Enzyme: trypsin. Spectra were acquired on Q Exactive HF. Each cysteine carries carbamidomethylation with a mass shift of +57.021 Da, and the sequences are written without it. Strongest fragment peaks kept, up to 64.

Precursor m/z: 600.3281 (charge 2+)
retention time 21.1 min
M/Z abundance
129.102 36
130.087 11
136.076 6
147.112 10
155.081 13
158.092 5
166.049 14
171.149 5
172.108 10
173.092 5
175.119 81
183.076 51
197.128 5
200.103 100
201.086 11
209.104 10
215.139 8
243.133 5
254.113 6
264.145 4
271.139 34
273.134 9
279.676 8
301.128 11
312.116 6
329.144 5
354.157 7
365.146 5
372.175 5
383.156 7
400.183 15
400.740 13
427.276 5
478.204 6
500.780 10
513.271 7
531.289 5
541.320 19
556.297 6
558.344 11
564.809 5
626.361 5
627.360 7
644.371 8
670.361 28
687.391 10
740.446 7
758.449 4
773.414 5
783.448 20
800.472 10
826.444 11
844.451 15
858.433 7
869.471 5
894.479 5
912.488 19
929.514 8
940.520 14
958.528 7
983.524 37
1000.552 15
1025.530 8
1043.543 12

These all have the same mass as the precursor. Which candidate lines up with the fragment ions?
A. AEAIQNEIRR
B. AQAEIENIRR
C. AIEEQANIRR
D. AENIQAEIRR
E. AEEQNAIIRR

Answer: B
Matched b and y ions: 6 for A, 13 for B, 5 for C, 6 for D and 5 for E.

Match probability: 99%
What each peak is: 175.119 y1; 558.344 y4; 687.391 y5; 800.472 y6; 400.740 y6++; 929.514 y7; 1000.552 y8; 500.780 y8++; 564.809 y9++; 200.103 b2; 271.139 b3; 400.183 b4; 1025.530 b9; 158.092 y1-NH3; 427.276 y3-NH3; 541.320 y4-NH3; 670.361 y5-NH3; 783.448 y6-NH3; 912.488 y7-NH3; 983.524 y8-NH3; 556.297 y9-NH3++; 183.076 b2-NH3; 254.113 b3-NH3; 383.156 b4-NH3; 172.108 a2; 173.092 internal-AE-CO; 201.086 internal-AE; 215.139 internal-EI-CO; 243.133 internal-EI; 329.144 internal-QAE; 372.175 internal-EIE